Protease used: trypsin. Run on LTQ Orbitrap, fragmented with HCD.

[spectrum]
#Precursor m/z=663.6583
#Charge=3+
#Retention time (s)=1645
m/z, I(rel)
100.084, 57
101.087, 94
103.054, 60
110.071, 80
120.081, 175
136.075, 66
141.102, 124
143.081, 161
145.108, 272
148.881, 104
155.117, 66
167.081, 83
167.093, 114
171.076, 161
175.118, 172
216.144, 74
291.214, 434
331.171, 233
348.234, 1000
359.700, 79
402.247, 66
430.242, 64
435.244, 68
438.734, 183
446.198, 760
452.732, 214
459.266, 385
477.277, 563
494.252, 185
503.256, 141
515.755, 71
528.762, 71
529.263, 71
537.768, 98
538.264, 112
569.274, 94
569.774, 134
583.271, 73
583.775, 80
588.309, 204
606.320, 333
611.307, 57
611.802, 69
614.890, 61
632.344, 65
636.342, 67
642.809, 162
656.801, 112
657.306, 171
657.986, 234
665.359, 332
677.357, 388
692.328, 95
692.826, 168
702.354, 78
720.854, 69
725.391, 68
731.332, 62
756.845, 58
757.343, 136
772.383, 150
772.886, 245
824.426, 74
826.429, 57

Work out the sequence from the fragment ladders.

In neutral form, the 3+ precursor at m/z 663.6583 has a mass of 1987.953 Da.

y series | from C-terminus | start H2O + H+ (19.018):
y1 291.214: +272.196 = K(+144.10)
y2 348.234: +57.020 = G
y3 477.277: +129.043 = E
y4 606.320: +129.043 = E
y5 677.357: +71.037 = A
y6 824.426: +147.069 = F
From the last y ion to the intact peptide (MH+): 1164.53 = a gap that this step does not resolve

Reading from the N-terminal end, the b series starts at a proton (1.007):
b1 216.144: +215.137 = A with the terminal +144.10
b2 331.171: +115.027 = D
b3 446.198: +115.027 = D

Given the precursor mass, the b ion at 446.198 and the y ion at 824.426 break bonds that are 719.34 apart: a gap that this step does not resolve

Together the steps give [iTRAQ4plex]-ADD(719.34 Da)FAEEGK[iTRAQ4plex], with each open stretch written as its mass.

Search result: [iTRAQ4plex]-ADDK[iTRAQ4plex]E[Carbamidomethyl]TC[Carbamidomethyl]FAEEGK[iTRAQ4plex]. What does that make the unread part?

719.34 Da is K[iTRAQ4plex]E[Carbamidomethyl]TC[Carbamidomethyl], whose residues add up to 719.339.
The whole peptide comes to 1987.952 Da, against 1987.953 measured.

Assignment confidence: fairly high, 90%
Annotated peaks: 291.214 = y1+, 348.234 = y2+, 477.277 = y3+, 606.320 = y4+, 677.357 = y5+, 824.426 = y6+, 772.383 = y10++, 216.144 = b1+, 331.171 = b2+, 446.198 = b3+, 359.700 = b4++, 452.732 = b5++, 503.256 = b6++, 583.271 = b7++, 656.801 = b8++, 692.328 = b9++, 756.845 = b10++, 459.266 = y3-H2O+, 588.309 = y4-H2O+, 494.252 = b6-H2O++, 657.986 = p-NH3+++, 120.081 = imm. F, 145.108 = intact tag, 583.775 = b7++ isotope, 657.306 = b8++ isotope, 772.886 = y10++ isotope